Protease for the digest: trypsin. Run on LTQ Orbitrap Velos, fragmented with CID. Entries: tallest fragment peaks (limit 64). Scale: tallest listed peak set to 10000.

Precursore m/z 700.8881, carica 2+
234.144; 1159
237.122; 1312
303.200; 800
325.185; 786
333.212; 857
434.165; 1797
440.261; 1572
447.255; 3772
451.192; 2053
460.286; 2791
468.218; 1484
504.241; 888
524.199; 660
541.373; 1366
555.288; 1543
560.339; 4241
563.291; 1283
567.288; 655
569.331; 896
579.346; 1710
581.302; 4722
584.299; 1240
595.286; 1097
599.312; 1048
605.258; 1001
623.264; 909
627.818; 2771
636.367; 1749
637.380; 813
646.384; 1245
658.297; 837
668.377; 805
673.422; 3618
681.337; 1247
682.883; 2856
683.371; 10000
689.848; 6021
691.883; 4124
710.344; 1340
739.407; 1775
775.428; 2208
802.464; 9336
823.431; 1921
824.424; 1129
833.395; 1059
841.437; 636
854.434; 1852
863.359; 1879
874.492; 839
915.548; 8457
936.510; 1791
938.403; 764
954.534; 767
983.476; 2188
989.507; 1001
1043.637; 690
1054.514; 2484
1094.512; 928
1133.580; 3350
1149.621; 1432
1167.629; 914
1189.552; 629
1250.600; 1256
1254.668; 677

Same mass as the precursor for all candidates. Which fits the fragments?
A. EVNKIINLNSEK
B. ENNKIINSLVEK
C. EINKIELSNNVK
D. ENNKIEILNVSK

D
Matched b and y ions by option: 2 for A, 7 for B, 2 for C and 14 for D.

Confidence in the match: 99%
Peak labels: 234.14 -> y2; 333.21 -> y3; 447.26 -> y4; 560.34 -> y5; 673.42 -> y6; 802.46 -> y7; 915.55 -> y8; 1043.64 -> y9; 579.35 -> y10^2; 636.37 -> y11^2; 599.31 -> b5; 841.44 -> b7; 1167.63 -> b10; 1254.67 -> b11; 468.22 -> b4-H2O; 581.30 -> b5-H2O; 710.34 -> b6-H2O; 823.43 -> b7-H2O; 936.51 -> b8-H2O; 1149.62 -> b10-H2O; 691.88 -> p-H2O^2